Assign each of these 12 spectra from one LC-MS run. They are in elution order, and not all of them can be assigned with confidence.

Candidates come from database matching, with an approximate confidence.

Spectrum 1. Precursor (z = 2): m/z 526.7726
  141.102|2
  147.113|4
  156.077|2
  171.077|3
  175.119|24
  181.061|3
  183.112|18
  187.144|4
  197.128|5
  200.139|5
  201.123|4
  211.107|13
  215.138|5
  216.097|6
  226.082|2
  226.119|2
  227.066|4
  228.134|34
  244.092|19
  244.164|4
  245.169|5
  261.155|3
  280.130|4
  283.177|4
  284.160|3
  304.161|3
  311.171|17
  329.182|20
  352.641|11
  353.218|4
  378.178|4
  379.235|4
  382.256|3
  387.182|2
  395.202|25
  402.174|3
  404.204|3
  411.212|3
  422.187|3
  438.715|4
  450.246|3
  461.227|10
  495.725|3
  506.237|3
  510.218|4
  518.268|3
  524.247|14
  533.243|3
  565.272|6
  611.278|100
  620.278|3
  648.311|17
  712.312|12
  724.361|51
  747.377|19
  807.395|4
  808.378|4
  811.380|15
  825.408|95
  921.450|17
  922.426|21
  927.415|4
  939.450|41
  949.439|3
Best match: INTLSEGYR
Confidence in the match: 99%
Modified residues: none
Termini: one end was not made by the enzyme
Stretches of unproven order: G7-Y8
Fragment ions:
| m/z | ion |
|---|---|
| 175.119 | y1 |
| 183.112 | internal LS-H2O |
| 187.144 | internal TL-CO |
| 197.128 | internal TL-H2O |
| 200.139 | a2 |
| 201.123 | internal LS |
| 211.107 | b2-NH3 |
| 215.138 | internal TL |
| 216.097 | internal NT |
| 228.134 | b2 |
| 311.171 | b3-H2O |
| 329.182 | b3 |
| 378.178 | y3-NH3 |
| 395.202 | y3 |
| 404.204 | y7-H2O^2+ |
| 461.227 | y8-H2O^2+ |
| 506.237 | y4-H2O |
| 524.247 | y4 |
| 611.278 | y5 |
| 724.361 | y6 |
| 807.395 | y7-H2O |
| 808.378 | y7-NH3 |
| 825.408 | y7 |
| 922.426 | y8-NH3 |
| 939.450 | y8 |

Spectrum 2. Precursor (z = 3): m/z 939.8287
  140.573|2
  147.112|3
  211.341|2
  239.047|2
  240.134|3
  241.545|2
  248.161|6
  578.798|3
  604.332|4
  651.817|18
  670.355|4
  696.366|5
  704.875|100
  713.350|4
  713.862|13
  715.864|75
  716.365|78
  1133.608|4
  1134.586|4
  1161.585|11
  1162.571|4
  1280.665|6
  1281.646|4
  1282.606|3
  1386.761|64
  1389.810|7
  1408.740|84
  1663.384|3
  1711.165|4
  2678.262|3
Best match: no reliable match

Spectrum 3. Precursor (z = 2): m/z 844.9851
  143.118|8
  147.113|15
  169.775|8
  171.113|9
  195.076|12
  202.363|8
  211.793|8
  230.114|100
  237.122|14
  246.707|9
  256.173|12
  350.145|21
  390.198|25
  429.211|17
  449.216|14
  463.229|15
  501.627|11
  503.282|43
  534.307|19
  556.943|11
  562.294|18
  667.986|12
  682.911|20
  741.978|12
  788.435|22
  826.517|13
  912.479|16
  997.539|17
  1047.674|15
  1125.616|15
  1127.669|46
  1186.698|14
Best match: IPDHVTVTPIIINEK
Confidence in the match: 60%
Competing matches: IPDHVTISPIIINEK 40%
The evidence is split between these peptides.
Fragment ions, assuming the first:
| m/z | ion |
|---|---|
| 147.113 | y1 |
| 350.145 | internal PDH |
| 390.198 | y3 |
| 449.216 | internal PDHV |
| 463.229 | b4 |
| 503.282 | y4 |
| 534.307 | a5 |
| 562.294 | b5 |
| 788.435 | y14^2+ |
| 826.517 | y7 |
| 1127.669 | y10 |
| 1186.698 | b11 |

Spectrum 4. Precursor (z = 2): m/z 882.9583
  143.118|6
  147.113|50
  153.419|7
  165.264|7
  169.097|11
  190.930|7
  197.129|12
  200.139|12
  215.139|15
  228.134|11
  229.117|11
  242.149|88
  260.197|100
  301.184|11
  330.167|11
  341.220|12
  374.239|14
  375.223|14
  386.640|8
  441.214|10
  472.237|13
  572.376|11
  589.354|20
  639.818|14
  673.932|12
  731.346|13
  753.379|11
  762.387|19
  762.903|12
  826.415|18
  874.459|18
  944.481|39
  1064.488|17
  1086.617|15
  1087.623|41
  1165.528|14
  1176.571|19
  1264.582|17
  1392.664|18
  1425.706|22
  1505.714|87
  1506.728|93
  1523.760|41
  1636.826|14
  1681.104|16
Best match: IQVGANDNQTITIDLK with a sodium ion in place of a proton (+21.982 Da) (unlocalised)
Confidence in the match: 40%
Fragment ions:
| m/z | ion |
|---|---|
| 147.113 | y1 |
| 197.129 | internal TI-H2O |
| 200.139 | internal QV-CO |
| 215.139 | internal TI |
| 228.134 | internal QV |
| 229.117 | internal ID |
| 242.149 | b2 |
| 260.197 | y2 |
| 330.167 | internal TID |
| 341.220 | b3 |
| 375.223 | y3 |
| 589.354 | y5 |
| 639.818 | y11-H2O^2+ |
| 753.379 | y14-H2O^2+ |
| 762.387 | y14^2+ |
| 826.415 | y15^2+ |
| 1505.714 | b14 |
| 1506.728 | y14-NH3 |
| 1523.760 | y14 |

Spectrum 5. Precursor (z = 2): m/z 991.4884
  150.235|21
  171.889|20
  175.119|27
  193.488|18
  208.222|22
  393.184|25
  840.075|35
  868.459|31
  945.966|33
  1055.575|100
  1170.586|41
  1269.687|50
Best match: M[Oxidation]ANLEHVDPELIAEIDR at M+1
Confidence in the match: 90%
Modified residues: oxidation on M1
Stretches of unproven order: M1-H6, P9-D16
Fragment ions:
| m/z | ion |
|---|---|
| 175.119 | y1 |
| 1055.575 | y9 |
| 1170.586 | y10 |
| 1269.687 | y11 |

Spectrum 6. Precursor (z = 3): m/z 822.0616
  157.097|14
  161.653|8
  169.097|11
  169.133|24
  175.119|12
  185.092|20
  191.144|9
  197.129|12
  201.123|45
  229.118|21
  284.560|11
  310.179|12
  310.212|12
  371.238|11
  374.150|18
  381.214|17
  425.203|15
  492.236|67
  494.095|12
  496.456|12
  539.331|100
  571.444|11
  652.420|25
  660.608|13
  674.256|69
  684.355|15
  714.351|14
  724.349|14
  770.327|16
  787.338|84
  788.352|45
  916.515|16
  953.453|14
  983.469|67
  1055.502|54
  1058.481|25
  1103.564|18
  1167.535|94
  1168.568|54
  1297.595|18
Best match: EVVDLQENQIEPSPVLGNEHAM[Oxidation]
Confidence in the match: 90%
Modified residues: oxidation on M22
Termini: one end was not made by the enzyme
Stretches of unproven order: E1-V2, V3-Q6, E7-Q9, I10-E11, P12-S13, P14-V15, G17-E19, H20-M22
Fragment ions:
| m/z | ion |
|---|---|
| 157.097 | internal PS-CO |
| 169.133 | internal PV-CO |
| 185.092 | internal PS |
| 197.129 | internal PV |
| 201.123 | a2 |
| 229.118 | b2 |
| 310.179 | b3-H2O |
| 310.212 | internal PVL |
| 374.150 | y3 |
| 381.214 | internal PSPV |
| 425.203 | b4-H2O |
| 492.236 | y9^2+ |
| 674.256 | y6 |
| 684.355 | b6 |
| 787.338 | y7 |
| 983.469 | y9 |
| 1055.502 | b9 |
| 1167.535 | y11 |

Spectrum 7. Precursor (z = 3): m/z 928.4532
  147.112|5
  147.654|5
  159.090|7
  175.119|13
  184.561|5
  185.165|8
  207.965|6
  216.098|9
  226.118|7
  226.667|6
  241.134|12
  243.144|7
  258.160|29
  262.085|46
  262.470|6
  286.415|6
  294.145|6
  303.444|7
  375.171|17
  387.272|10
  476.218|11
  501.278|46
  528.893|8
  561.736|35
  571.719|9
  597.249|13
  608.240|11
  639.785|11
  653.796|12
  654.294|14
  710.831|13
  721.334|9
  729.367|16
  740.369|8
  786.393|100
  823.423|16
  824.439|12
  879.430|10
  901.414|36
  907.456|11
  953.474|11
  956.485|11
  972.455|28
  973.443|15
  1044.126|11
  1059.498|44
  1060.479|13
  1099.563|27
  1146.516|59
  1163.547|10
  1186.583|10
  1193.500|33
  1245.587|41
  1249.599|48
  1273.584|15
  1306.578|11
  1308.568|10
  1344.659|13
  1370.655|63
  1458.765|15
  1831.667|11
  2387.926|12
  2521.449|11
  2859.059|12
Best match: WVGDEFHVTVN[Deamidated]KPSSFEASYDLVR
Confidence in the match: 55%
Competing matches: WVGDEFHVTVNKPSSFEASYDLVR at M+1 35%
Deamidation and a 13C precursor both add about 1 Da.
Fragment ions, assuming the first:
| m/z | ion |
|---|---|
| 159.090 | imm W |
| 175.119 | y1 |
| 243.144 | y4-NH3^2+ |
| 258.160 | a2 |
| 387.272 | y3 |
| 823.423 | y7 |
| 907.456 | y16^2+ |
| 972.455 | b17-NH3^2+ |
| 1099.563 | y9 |
| 1186.583 | y10 |
| 1249.599 | y22^2+ |
| 1273.584 | y11 |
| 1370.655 | y12 |

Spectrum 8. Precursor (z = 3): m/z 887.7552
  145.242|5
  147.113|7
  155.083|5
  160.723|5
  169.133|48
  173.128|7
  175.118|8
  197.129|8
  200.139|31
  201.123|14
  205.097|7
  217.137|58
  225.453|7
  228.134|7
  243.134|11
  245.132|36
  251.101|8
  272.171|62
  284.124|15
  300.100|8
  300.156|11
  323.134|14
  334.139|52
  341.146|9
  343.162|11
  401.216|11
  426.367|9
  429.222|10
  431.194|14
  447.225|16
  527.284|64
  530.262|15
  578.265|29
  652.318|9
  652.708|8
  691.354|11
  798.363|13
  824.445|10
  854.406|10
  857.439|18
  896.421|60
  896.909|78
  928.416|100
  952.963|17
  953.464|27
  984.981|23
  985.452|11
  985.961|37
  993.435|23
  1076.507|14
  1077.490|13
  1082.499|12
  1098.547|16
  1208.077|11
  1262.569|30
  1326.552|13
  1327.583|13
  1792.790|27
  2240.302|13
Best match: IMFGEILPGEFVGEM[Oxidation]GHFNHEPR at M+2
Confidence in the match: 90%
Modified residues: oxidation on M15
Stretches of unproven order: I1-M2, F3-E5, P8-V12, G13-F18, N19-H20
Fragment ions:
| m/z | ion |
|---|---|
| 175.118 | y1 |
| 217.137 | a2 |
| 245.132 | b2 |
| 272.171 | y2 |
| 284.124 | internal PGE |
| 300.156 | internal GEI |
| 334.139 | internal FGE |
| 401.216 | y3 |
| 431.194 | internal PGEF |
| 447.225 | internal FGEI |
| 530.262 | internal PGEFV |
| 578.265 | b5 |
| 652.318 | y5 |
| 691.354 | b6 |
| 896.421 | y16-CH4SO^2+ |
| 928.416 | y16^2+ |
| 1076.507 | y9-CH4SO |
| 1208.077 | y21^2+ |
| 1262.569 | y11-CH4SO |
| 1326.552 | y11 |

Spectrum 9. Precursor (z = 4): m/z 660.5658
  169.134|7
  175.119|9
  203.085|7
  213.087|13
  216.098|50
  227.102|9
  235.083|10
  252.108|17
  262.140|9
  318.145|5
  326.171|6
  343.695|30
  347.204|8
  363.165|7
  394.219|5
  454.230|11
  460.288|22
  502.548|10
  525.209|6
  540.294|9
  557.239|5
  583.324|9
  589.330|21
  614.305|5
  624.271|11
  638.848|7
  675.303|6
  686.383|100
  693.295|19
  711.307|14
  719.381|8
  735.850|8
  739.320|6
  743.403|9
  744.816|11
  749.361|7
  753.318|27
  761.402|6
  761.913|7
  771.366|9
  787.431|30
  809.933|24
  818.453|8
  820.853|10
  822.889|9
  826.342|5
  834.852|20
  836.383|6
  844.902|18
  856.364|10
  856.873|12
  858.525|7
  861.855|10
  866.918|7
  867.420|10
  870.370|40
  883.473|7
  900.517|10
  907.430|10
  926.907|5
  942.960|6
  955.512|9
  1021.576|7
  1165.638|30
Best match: NHDTGVSPVFAGGVEYAITPEIATR with a calcium ion in place of two protons (+37.947 Da); the site is not settled
Confidence in the match: 90%
Fragment ions:
| m/z | ion |
|---|---|
| 175.119 | y1 |
| 227.102 | internal PE |
| 235.083 | b2-NH3 |
| 252.108 | b2 |
| 343.695 | y6^2+ |
| 347.204 | y3 |
| 394.219 | y7^2+ |
| 460.288 | y4 |
| 525.209 | b5 |
| 589.330 | y5 |
| 624.271 | b6 |
| 686.383 | y6 |
| 693.295 | b7-H2O |
| 711.307 | b7 |
| 753.318 | b15^2+ |
| 787.431 | y7 |
| 826.342 | b16-NH3^2+ |
| 834.852 | b16^2+ |
| 861.855 | b17-NH3^2+ |
| 866.918 | y16^2+ |
| 867.420 | y16^2+ 13C |
| 870.370 | b17^2+ |
| 900.517 | y8 |
| 907.430 | b9 |
| 926.907 | b18^2+ |

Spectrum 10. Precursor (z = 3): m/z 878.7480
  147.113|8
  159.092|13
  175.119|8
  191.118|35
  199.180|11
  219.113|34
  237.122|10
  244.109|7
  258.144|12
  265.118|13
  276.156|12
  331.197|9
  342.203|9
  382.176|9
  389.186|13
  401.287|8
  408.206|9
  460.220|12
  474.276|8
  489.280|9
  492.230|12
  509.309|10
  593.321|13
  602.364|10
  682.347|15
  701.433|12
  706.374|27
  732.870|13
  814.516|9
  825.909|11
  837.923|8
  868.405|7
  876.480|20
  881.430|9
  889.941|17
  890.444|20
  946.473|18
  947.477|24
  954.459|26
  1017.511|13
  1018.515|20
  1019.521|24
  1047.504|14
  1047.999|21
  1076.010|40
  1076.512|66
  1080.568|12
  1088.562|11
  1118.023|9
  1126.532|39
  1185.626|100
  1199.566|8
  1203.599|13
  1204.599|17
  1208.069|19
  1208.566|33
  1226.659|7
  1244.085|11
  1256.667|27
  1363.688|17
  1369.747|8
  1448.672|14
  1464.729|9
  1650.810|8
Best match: FAYTGWEQWTPRLEFQTSEEK at M+1
Confidence in the match: 99%
Modified residues: none
Stretches of unproven order: F1-A2, P11-E14, F15-T17, S18-E19
Fragment ions:
| m/z | ion |
|---|---|
| 147.113 | y1 |
| 159.092 | imm W |
| 191.118 | a2 |
| 219.113 | b2 |
| 258.144 | y2-H2O |
| 276.156 | y2 |
| 382.176 | b3 |
| 492.230 | y4 |
| 682.347 | y11^2+ |
| 732.870 | y12^2+ |
| 825.909 | y13^2+ |
| 868.405 | y7 |
| 881.430 | y14-NH3^2+ |
| 889.941 | y14^2+ |
| 890.444 | y14^2+ 13C |
| 954.459 | y15^2+ |
| 1047.504 | y16^2+ |
| 1047.999 | y16^2+ 13C |
| 1076.010 | y17^2+ |
| 1076.512 | y17^2+ 13C |
| 1118.023 | y18-NH3^2+ |
| 1126.532 | y18^2+ |
| 1208.069 | y19^2+ |
| 1208.566 | y19^2+ 13C |
| 1363.688 | y11 |
| 1464.729 | y12 |
| 1650.810 | y13 |

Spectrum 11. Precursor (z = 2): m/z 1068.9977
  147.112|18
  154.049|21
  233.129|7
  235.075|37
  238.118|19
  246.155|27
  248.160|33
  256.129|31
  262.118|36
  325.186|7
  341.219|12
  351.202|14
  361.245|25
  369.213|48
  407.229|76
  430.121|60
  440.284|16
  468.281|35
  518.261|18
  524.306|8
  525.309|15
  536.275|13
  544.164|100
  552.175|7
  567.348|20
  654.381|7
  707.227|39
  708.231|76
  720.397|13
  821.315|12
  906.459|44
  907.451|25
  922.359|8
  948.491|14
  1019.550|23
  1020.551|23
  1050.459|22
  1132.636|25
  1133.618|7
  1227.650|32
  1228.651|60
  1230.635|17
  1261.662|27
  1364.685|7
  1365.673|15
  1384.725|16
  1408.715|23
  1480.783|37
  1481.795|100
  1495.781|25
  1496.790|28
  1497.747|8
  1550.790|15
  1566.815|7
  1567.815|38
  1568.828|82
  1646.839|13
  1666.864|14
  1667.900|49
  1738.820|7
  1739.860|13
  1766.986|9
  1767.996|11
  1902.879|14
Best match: SM[Oxidation]YGDASFELIGEAIEPYK at M+1
Confidence in the match: 99%
Modified residues: oxidation on M2
Stretches of unproven order: S1-M2, G4-D5, G12-E13, A14-I15, P17-Y18
Fragment ions:
| m/z | ion |
|---|---|
| 147.112 | y1 |
| 235.075 | b2 |
| 407.229 | y3 |
| 518.261 | y4-H2O |
| 536.275 | y4 |
| 552.175 | b5-H2O |
| 720.397 | y6 |
| 906.459 | y8 |
| 1019.550 | y9 |
| 1020.551 | y9 13C |
| 1132.636 | y10 |
| 1261.662 | y11 |
| 1408.715 | y12 |
| 1495.781 | y13 |
| 1496.790 | y13 13C |
| 1566.815 | y14 |
| 1567.815 | y14 13C |
| 1738.820 | y16 |

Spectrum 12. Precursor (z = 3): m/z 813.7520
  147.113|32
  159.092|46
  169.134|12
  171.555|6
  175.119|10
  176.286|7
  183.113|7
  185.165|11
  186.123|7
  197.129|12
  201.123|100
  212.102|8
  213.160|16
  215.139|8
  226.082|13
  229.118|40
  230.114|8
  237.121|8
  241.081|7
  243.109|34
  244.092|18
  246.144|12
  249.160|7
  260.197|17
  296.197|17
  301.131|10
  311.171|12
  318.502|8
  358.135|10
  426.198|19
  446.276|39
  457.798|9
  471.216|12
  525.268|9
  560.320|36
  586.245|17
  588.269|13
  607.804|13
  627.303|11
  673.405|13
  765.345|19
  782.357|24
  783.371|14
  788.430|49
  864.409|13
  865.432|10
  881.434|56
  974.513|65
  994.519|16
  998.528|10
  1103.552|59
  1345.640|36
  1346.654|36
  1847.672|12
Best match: DLQDNPVVLVNQEWDLNWLK at M+1
Confidence in the match: 99%
Modified residues: none
Stretches of unproven order: D1-L2, Q3-N5, P6-V8, V10-Q12
Fragment ions:
| m/z | ion |
|---|---|
| 147.113 | y1 |
| 159.092 | imm W |
| 169.134 | internal PV-CO |
| 185.165 | internal VL-CO |
| 197.129 | internal PV |
| 201.123 | a2 |
| 212.102 | internal NP |
| 213.160 | internal VL |
| 229.118 | b2 |
| 243.109 | internal NQ |
| 244.092 | internal QD |
| 260.197 | y2 |
| 296.197 | internal PVV |
| 301.131 | internal NW |
| 311.171 | internal NPV |
| 358.135 | internal QDN |
| 426.198 | internal DNPV |
| 446.276 | y3 |
| 471.216 | internal LQDN |
| 560.320 | y4 |
| 586.245 | b5 |
| 673.405 | y5 |
| 765.345 | b7-NH3 |
| 788.430 | y6 |
| 864.409 | b8-NH3 |
| 881.434 | b8 |
| 974.513 | y7 |
| 994.519 | b9 |
| 1103.552 | y8 |

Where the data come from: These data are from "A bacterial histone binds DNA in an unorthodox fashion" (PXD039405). Sample details: organism: Bdellovibrio bacteriovorus; material: cells; extract: whole cell extract; method: Q Exactive, HCD, 120 min gradient. Proteins were digested with trypsin. Fragmentation = HCD.